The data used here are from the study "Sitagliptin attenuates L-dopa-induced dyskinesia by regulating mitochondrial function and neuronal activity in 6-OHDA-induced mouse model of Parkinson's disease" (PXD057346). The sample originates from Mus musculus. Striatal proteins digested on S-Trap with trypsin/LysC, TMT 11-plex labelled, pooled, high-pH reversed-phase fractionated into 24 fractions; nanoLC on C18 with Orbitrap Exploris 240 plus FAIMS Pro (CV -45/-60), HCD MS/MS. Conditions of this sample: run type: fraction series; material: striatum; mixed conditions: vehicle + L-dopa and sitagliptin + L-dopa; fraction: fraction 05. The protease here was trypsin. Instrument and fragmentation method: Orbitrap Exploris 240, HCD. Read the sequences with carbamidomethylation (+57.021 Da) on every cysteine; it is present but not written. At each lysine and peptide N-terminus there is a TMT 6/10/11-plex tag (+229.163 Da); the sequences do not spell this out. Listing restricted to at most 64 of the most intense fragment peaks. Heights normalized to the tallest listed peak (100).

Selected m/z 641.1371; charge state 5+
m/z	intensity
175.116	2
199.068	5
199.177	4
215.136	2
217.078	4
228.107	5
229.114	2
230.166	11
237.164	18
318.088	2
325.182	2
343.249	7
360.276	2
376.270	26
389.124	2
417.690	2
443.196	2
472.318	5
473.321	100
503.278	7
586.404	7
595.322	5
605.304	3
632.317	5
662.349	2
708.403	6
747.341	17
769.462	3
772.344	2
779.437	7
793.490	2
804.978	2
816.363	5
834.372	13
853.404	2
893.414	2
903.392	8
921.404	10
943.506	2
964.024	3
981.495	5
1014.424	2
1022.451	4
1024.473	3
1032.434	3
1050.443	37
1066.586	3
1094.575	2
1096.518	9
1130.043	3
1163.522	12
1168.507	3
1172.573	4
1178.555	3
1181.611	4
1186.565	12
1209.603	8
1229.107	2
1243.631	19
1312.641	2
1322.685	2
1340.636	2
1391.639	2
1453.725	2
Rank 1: ICEDSSELLDSDALNRPLNIMIPK (prob. 0.99)
PTMs: only the fixed ones | Elemental formula: C132[13C]8H235N33[15N]2O45S2 | Backbone bonds with an ion: 16 of 23 | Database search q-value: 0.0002 | Protein: Transportin-2 (Tnpo2, Q99LG2) | Taxon: Mus musculus | Measured neutral mass: 3200.649 Da
Peak labels:
* 199.068 = int. SE-H2O
* 217.078 = int. SE
* 229.114 = int. LD
* 230.166 = tag ion
* 237.164 = y2++
* 318.088 = int. DSD
* 325.182 = int. PLN
* 343.249 = b1
* 376.270 = y1
* 389.124 = int. DSDA
* 473.321 = y2
* 503.278 = b2
* 586.404 = y3
* 632.317 = b3
* 747.341 = b4
* 769.462 = y11++
* 804.978 = y12++
* 816.363 = b5-H2O
* 834.372 = b5
* 893.414 = a6
* 903.392 = b6-H2O
* 921.404 = b6
* 1022.451 = a7
* 1024.473 = b16++
* 1032.434 = b7-H2O
* 1050.443 = b7
* 1163.522 = b8
* 1186.565 = b19++
* 1391.639 = b10